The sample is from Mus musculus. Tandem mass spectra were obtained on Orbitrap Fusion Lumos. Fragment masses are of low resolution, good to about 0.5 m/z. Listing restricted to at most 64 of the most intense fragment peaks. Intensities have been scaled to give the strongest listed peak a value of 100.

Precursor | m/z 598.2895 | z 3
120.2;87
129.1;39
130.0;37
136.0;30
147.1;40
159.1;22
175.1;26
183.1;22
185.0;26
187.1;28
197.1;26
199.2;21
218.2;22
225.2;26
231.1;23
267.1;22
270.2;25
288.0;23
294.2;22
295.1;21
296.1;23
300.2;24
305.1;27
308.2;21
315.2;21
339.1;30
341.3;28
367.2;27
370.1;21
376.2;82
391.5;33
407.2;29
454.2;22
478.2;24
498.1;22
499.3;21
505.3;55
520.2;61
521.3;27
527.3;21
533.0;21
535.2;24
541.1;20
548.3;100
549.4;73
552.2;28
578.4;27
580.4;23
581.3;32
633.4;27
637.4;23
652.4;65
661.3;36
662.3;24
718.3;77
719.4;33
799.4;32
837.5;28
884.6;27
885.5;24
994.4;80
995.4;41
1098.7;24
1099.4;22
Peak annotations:
147.1: y1+ +K
218.2: y2+ +A
305.1: y3+ +S
376.2: y4+ +A
505.3: y5+ +E
652.4: y6+ +F
799.4: y7+ +F
225.2: b2+ +[Ammonia-loss]-QL
296.1: b3+ +A
548.3: b5+ +DH
661.3: b6+ +L
718.3: b7+ +G
994.4: b9+ +FE
129.1: y1-H2O+
197.1: a2+
120.2: immonium F
719.4: b7+ M+1
995.4: b9+ M+1
Call: [Ammonia-loss]-QLADHLGFEFFEASAK (99%)
Theoretical neutral mass: 1791.8468 Da | Protein: Ras-related protein Rab-3A (Rab3a, P63011) | Organism: Mus musculus | Residues whose order the peaks leave open: Q1-L2, D4-H5, F8-E9